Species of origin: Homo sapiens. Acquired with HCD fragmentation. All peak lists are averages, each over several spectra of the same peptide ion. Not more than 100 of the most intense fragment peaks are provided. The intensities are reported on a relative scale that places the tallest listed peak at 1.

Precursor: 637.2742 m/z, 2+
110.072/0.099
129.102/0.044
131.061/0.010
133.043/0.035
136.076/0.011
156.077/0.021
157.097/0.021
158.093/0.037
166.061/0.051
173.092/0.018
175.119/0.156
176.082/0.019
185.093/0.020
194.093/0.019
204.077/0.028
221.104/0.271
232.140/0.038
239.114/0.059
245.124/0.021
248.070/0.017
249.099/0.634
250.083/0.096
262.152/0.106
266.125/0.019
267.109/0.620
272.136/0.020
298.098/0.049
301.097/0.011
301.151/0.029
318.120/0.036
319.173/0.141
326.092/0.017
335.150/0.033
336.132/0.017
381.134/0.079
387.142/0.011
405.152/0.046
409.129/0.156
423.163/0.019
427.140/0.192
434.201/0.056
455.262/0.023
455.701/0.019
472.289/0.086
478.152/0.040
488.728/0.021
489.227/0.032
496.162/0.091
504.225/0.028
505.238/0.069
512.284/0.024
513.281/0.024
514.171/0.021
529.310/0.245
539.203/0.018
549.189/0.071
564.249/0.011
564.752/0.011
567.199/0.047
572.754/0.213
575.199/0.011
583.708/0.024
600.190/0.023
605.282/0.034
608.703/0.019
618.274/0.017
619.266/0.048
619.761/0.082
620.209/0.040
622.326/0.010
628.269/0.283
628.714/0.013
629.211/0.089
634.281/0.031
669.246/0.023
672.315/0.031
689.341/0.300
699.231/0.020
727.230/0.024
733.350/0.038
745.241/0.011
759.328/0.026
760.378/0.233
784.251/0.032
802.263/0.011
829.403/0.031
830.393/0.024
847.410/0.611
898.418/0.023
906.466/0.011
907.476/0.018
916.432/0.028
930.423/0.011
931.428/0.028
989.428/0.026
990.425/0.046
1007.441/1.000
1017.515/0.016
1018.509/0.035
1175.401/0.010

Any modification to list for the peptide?
Yes, the following: carbamidomethylation on C3 and carbamidomethylation on C6.

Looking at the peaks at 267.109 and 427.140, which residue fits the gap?
That is a gap of 160.031, so it matches cysteine (C) with carbamidomethylation (residue mass 160.031).

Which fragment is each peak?
imm(H) (110.072) | imm(C(cam)) (133.043) | y1-NH3 (158.093) | y1 (175.119) | a2 (239.114) | y2-NH3 (245.124) | C[Carbamidomethyl]S internal (248.070) | b2-H2O (249.099) | y2 (262.152) | b2 (267.109) | HC[Carbamidomethyl] internal (298.098) | b3-H2O (409.129) | b3 (427.140) | y4-NH3 (455.262) | y4 (472.289) | b4-H2O (496.162) | y9^2+ (504.225) | y5-NH3 (512.284) | b4 (514.171) | y5 (529.310) | b5-H2O (567.199) | y10^2+ (572.754) | prec-H2O^2+ (628.269) | y6-NH3 (672.315) | y6 (689.341) | b6-H2O (727.230) | b6 (745.241) | y7 (760.378) | b7-H2O (784.251) | b7 (802.263) | y8-H2O (829.403) | y8-H2O M+1 (830.393) | y8 (847.410) | y9-H2O (989.428) | y9 (1007.441)

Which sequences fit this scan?
EHC[Carbamidomethyl]SAC[Carbamidomethyl]GPLSR
Reliability: near certain, 99%

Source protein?
Keratin, type I cytoskeletal 39 (KRT39, Q6A163), residues 446 to 456.

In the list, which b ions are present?
b2, b3, b4, b6 and b7.